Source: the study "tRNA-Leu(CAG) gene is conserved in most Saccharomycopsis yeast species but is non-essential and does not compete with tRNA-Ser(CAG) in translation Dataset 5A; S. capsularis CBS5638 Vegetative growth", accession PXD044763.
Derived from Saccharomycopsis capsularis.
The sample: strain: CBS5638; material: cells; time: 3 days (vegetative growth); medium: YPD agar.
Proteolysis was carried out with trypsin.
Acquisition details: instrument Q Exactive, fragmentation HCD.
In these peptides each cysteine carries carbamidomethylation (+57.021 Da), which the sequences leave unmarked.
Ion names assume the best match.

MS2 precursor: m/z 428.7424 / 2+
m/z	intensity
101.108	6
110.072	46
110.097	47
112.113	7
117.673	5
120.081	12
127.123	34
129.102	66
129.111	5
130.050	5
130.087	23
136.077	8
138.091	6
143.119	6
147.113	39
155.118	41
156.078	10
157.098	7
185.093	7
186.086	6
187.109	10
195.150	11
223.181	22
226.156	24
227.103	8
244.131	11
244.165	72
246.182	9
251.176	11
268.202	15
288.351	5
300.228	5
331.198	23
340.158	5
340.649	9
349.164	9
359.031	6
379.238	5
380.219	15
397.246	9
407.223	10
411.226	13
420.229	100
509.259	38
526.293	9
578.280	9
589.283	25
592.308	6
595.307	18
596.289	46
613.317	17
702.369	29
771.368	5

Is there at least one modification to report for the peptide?
Yes, as follows: an acetaldehyde adduct on the N-terminus.

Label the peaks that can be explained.
101.108 [imm. K]; 127.123 [a1]; 129.102 [y1-18]; 130.087 [y1-17]; 147.113 [y1]; 155.118 [b1]; 157.098 [internal SP-28]; 185.093 [internal SP]; 226.156 [y2-18]; 244.165 [y2]; 251.176 [b2-17]; 268.202 [b2]; 331.198 [y3]; 380.219 [b3-17]; 397.246 [b3]; 420.229 [precursor-17(2+)]; 509.259 [b4-17]; 589.283 [y5]; 595.307 [b5-18]; 596.289 [b5-17]; 613.317 [b5]; 702.369 [y6]

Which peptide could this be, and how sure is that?
[+26.0157]-KLEESPK
Estimated probability: 0.90
Other contenders: nothing close

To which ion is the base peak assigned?
It is precursor-17(2+) at m/z 420.229: the whole peptide after loss of ammonia.

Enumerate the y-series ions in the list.
y1, y2, y3, y5 and y6.